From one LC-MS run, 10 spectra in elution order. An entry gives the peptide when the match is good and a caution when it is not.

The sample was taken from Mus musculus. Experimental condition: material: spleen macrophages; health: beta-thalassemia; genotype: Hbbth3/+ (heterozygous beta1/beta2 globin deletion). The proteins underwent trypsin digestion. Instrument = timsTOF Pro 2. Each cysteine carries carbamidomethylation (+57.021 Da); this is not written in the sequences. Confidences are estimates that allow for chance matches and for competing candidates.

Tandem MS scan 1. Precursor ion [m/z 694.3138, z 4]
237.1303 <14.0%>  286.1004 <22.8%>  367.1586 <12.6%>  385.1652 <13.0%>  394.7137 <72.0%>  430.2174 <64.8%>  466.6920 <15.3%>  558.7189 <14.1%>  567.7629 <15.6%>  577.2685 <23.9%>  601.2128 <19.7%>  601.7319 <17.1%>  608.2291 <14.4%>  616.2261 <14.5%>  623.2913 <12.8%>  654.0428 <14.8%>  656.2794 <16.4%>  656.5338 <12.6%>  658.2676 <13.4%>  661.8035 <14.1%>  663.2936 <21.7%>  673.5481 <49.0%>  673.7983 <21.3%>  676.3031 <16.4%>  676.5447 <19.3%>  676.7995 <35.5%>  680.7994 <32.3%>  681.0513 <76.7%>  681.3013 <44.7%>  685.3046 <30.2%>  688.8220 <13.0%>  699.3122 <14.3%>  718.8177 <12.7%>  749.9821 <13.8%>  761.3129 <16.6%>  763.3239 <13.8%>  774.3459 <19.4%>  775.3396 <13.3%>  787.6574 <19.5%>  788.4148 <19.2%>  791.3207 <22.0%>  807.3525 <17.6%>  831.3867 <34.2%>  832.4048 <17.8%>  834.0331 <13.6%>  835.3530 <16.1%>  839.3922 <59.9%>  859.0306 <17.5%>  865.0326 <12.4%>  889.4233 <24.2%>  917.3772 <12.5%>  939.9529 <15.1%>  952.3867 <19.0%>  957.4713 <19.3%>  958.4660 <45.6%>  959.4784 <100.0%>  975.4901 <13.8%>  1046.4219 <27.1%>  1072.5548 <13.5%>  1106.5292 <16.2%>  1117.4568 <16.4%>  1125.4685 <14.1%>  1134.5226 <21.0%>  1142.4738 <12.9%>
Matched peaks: no ion series assigned
Leading candidate: unknown

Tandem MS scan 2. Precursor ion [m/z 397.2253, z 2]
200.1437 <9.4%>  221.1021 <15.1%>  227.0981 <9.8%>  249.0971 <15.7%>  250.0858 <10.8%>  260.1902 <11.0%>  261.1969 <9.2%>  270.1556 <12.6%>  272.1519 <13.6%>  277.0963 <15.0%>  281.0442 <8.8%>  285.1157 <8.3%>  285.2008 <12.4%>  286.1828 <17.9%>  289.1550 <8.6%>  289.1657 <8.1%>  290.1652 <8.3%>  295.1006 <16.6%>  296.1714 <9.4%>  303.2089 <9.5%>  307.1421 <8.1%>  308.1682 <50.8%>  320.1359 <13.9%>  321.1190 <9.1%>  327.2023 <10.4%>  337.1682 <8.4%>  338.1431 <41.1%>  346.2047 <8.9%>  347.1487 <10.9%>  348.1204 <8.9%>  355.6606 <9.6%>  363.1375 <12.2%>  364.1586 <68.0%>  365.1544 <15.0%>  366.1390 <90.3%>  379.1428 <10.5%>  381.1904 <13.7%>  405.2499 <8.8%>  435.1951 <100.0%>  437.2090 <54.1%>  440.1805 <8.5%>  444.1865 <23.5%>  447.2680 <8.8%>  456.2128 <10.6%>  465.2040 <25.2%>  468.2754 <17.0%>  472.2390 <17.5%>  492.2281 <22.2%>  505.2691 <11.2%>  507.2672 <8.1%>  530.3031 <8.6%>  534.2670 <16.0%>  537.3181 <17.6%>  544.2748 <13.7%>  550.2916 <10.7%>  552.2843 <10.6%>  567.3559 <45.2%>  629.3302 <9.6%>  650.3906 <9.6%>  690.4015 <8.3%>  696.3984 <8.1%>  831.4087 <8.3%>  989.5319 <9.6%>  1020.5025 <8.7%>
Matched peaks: no ion series assigned
Leading candidate: not identified

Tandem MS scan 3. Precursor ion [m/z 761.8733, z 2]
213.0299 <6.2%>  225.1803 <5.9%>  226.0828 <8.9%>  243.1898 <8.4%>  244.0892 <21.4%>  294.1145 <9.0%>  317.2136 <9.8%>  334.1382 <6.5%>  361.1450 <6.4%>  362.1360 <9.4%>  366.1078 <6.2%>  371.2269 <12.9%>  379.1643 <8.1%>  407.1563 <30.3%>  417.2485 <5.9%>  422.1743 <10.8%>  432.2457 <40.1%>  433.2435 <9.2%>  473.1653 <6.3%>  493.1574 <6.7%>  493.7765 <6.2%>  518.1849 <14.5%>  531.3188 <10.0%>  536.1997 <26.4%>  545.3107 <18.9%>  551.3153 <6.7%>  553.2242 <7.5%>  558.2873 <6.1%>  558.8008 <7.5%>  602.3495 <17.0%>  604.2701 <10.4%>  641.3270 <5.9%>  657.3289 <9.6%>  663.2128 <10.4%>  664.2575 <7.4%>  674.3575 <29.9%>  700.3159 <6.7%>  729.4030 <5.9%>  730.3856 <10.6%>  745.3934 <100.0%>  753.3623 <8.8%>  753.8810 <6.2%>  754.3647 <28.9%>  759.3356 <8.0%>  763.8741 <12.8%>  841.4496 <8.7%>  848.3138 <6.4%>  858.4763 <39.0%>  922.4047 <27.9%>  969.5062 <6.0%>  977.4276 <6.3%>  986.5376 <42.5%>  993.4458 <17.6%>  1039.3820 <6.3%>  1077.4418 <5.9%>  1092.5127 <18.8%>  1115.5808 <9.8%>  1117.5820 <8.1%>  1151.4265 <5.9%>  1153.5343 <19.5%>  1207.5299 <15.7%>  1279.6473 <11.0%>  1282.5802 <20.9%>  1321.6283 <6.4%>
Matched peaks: no ion series assigned
Leading candidate: no confident match
A peptide near this m/z would explain some peaks: KLENCNYAVDLGK, 2+, precursor 762.38. Ions: b3 371.2269, y4 432.2457, y6 602.3495, b7 922.4047, b8 993.4458, b9 1092.5127, y10 1153.5343, y11 1282.5802

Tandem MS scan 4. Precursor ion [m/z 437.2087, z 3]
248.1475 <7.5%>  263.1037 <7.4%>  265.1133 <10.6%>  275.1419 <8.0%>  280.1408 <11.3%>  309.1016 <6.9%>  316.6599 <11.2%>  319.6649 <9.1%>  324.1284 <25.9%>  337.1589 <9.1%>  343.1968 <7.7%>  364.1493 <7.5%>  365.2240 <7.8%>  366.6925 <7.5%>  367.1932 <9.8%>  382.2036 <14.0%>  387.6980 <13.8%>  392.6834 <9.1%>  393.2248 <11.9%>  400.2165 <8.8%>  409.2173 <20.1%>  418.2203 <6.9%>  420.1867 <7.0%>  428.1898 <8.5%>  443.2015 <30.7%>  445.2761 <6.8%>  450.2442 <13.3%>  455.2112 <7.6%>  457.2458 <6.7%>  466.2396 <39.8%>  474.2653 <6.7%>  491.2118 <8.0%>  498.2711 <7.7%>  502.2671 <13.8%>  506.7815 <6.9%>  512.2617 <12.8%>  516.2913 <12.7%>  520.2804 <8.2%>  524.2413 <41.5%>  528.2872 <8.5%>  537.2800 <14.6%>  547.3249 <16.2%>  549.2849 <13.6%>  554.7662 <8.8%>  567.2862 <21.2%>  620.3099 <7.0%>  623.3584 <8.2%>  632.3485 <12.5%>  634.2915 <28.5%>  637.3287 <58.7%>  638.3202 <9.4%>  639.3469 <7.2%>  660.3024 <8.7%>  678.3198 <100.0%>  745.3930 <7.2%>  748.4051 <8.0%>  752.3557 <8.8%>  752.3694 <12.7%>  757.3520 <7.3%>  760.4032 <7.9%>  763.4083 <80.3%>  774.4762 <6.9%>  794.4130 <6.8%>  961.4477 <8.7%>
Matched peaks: no ion series assigned
Leading candidate: unidentified

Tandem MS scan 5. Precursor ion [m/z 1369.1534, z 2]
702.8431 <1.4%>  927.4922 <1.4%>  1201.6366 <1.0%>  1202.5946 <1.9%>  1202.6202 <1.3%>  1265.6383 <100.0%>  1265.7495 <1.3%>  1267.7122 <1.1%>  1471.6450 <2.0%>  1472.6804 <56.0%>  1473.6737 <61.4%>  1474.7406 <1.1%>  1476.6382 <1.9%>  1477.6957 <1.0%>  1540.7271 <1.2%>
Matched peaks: no ion series assigned
Leading candidate: not identified

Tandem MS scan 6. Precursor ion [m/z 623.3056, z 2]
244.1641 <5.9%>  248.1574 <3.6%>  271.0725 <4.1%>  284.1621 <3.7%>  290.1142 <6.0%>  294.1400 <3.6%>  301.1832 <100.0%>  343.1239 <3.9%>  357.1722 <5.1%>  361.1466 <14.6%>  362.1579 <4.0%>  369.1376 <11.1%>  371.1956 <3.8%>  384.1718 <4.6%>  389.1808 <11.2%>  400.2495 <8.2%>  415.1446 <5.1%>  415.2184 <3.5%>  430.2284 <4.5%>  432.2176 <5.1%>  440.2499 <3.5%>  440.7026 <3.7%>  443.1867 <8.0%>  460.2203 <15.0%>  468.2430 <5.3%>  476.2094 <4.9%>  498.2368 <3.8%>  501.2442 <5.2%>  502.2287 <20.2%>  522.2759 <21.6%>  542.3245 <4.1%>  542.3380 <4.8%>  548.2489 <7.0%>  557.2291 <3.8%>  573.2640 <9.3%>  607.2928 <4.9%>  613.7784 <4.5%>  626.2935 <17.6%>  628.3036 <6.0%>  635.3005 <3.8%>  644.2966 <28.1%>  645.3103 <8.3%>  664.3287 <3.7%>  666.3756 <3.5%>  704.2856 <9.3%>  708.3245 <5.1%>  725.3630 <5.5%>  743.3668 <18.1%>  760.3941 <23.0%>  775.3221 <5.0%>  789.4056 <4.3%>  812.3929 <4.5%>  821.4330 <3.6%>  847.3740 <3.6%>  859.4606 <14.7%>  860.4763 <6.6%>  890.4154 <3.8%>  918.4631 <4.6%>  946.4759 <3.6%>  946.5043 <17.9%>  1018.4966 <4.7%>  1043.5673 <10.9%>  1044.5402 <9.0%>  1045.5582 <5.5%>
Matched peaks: no ion series assigned
Leading candidate: no confident match

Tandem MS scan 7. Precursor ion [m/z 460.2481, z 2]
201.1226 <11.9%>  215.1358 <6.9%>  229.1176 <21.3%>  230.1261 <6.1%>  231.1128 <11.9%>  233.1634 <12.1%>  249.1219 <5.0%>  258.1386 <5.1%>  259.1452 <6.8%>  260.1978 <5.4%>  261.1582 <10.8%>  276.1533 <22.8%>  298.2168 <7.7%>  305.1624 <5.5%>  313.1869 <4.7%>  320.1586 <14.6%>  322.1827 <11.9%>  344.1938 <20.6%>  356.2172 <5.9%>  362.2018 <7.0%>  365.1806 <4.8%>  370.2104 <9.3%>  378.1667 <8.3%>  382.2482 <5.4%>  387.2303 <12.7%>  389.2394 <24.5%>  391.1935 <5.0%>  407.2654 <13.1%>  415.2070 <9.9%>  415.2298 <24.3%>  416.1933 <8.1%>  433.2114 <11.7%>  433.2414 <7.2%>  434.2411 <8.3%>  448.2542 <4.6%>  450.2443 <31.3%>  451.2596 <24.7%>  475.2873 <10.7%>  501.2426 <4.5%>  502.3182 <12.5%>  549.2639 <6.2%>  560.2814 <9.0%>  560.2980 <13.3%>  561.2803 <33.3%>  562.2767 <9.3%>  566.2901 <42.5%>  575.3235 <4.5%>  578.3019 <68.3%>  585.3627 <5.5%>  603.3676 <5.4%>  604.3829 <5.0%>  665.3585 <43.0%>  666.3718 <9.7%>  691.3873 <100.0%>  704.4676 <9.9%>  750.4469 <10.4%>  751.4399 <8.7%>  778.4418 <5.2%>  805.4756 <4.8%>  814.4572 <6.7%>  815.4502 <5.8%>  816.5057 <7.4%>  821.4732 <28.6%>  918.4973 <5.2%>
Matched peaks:
201.1226 a2
229.1176 b2
305.1624 y2-NH3
322.1827 y2
450.2443 y3
561.2803 y4-NH3
578.3019 y4
691.3873 y5
Leading candidate: DLLQQFR
P(correct): 75%

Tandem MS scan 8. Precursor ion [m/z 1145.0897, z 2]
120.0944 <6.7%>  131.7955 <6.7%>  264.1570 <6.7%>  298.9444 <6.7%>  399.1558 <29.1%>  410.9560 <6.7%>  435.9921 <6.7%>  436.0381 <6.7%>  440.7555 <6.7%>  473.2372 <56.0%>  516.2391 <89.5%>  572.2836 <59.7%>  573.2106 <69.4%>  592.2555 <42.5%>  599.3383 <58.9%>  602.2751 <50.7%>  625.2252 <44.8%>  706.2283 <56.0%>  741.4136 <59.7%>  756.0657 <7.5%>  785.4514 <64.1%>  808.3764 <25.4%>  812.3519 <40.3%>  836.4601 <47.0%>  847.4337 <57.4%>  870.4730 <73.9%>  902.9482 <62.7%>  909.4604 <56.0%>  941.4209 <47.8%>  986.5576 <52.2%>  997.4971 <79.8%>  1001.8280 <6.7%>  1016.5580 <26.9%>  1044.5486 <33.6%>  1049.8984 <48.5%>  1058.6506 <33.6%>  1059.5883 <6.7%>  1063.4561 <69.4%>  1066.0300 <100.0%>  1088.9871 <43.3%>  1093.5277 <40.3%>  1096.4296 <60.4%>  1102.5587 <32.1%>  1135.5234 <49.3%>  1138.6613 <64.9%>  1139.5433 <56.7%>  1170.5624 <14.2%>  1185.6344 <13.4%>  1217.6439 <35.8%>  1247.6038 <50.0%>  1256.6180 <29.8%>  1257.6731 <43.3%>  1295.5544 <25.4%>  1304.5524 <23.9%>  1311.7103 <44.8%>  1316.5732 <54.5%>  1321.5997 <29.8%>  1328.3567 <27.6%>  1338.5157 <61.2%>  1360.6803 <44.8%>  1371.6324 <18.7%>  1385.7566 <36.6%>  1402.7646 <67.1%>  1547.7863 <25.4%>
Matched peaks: no ion series assigned
Leading candidate: unidentified

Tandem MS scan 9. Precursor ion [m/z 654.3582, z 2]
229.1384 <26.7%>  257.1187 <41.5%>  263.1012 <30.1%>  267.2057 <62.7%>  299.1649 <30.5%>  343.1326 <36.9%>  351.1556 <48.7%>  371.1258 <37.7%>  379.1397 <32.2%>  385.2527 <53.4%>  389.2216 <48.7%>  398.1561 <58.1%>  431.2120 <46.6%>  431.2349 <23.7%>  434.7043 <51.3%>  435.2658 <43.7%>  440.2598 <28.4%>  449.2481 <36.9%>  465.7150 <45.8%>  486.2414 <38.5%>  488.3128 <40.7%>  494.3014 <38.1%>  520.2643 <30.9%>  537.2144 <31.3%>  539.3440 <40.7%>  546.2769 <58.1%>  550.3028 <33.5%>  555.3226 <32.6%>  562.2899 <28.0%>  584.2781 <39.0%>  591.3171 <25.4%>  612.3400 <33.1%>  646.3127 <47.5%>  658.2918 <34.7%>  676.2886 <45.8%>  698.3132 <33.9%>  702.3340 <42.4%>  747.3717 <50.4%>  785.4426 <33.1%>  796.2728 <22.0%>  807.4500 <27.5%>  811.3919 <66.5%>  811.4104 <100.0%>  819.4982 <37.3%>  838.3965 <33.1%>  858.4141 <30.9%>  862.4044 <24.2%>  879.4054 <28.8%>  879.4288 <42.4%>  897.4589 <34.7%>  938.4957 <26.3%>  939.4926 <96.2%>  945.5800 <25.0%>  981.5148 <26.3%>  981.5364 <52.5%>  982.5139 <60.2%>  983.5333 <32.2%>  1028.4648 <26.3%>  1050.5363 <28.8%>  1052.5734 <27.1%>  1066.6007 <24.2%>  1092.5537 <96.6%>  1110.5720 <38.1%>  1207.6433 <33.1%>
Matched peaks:
435.2658 y3
546.2769 y9-H2O²⁺
811.4104 y6
981.5148 y8
1092.5537 y9-NH3
Leading candidate: VVQGLFDNFLR
P(correct): 50%

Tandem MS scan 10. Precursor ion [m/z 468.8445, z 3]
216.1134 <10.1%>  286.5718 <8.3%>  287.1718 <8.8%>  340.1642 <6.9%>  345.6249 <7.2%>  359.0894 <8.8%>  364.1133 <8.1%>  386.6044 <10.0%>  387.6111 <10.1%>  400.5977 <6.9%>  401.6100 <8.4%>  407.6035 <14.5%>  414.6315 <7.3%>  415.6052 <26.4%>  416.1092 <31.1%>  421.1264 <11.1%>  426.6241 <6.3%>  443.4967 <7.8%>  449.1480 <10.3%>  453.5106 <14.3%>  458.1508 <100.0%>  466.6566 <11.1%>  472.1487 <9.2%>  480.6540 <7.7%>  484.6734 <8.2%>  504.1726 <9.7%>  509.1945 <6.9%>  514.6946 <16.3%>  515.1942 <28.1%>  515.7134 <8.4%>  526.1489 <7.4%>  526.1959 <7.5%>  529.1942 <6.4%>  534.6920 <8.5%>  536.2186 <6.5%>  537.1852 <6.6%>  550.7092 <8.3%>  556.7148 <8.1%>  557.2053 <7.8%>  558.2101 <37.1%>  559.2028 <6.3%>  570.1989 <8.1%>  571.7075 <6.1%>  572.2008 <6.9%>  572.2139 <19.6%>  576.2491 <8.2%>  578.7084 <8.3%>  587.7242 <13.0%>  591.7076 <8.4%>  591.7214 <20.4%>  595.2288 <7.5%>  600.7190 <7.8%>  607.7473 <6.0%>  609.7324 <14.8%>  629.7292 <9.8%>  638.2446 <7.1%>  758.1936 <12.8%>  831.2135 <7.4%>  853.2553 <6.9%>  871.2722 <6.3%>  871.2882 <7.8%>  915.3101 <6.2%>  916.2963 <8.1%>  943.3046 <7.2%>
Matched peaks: no ion series assigned
Leading candidate: unidentified